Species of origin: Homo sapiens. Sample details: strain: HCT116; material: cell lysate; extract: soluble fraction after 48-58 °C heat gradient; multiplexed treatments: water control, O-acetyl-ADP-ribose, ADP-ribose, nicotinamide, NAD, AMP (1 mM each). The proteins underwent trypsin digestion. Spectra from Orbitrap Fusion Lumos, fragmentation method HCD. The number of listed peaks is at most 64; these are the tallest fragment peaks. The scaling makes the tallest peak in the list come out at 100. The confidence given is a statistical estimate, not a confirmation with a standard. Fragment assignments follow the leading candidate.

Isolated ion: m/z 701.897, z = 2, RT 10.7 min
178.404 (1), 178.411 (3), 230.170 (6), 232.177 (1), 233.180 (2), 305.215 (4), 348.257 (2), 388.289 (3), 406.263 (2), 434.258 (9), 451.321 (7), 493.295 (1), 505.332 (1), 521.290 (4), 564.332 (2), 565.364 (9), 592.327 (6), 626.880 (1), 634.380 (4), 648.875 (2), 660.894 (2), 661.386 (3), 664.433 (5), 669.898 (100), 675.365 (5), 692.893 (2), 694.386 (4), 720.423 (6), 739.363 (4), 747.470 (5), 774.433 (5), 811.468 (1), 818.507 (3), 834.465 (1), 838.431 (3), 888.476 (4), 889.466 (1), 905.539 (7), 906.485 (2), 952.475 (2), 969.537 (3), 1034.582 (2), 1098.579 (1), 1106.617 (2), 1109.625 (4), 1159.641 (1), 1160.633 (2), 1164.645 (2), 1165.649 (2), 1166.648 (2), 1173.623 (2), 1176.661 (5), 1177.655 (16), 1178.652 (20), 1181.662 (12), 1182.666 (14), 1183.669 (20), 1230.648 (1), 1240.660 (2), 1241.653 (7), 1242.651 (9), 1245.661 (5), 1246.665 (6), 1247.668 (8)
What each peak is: 305.215 = intact tag, 406.263 = a1, 434.258 = b1, 451.321 = y1, 493.295 = a2, 521.290 = b2, 564.332 = a3, 565.364 = y2, 592.327 = b3, 664.433 = y3, 669.898 = parent-CH4SO 2+, 675.365 = b4-CH4SO, 692.893 = parent-H2O 2+, 739.363 = b4, 747.470 = y4-CH4SO, 774.433 = b5-CH4SO, 811.468 = y4, 818.507 = y5-CH4SO, 838.431 = b5, 888.476 = b6-CH4SO, 905.539 = y6-CH4SO, 952.475 = b6, 969.537 = y6
Candidates, best first:
1. (tmtpro)-ESAM(ox)VNK(tmtpro), near certain, 99%
Mods: a TMTpro tag on the N-terminus, oxidation on M4 and a TMTpro tag on K7 | Formula: C47[13C]14H105N11[15N]4O19S | Matched intensity: 50% | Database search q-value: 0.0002 | Protein: High affinity cationic amino acid transporter 1 (SLC7A1, P30825) | Taxon: Homo sapiens